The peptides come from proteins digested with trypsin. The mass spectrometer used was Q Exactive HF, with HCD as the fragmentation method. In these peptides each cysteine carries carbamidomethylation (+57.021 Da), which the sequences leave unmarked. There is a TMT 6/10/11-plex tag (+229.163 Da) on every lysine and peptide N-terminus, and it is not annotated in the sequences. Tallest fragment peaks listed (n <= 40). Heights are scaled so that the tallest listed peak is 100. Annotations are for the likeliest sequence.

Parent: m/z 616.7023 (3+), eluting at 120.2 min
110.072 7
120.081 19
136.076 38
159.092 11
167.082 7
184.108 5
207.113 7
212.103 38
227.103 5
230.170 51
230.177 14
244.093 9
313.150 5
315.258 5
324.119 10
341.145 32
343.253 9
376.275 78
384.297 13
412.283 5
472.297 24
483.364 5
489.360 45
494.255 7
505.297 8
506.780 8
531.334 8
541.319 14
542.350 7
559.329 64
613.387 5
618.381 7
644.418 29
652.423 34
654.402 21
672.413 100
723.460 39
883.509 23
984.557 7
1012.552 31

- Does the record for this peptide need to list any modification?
  No modifications to list.

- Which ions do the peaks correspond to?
  136.076 (immonium Y), 184.108 (internal-PN-CO), 212.103 (internal-PN), 230.170 (tag ion), 244.093 (internal-NE), 315.258 (a1), 341.145 (internal-PNE), 343.253 (b1), 376.275 (y1), 472.297 (b2), 489.360 (y2), 531.334 (a3), 541.319 (b3-H2O), 559.329 (b3), 644.418 (a4), 652.423 (y3), 654.402 (b4-H2O), 672.413 (b4), 723.460 (y4), 883.509 (b6), 984.557 (a7), 1012.552 (b7)

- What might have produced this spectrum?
  LESLPNEIAYLK
Estimated confidence: very high

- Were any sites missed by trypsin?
  Count: 0.

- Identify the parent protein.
  Leucine-rich repeat protein SHOC-2 (SHOC2, Q9UQ13), residues 460 to 471.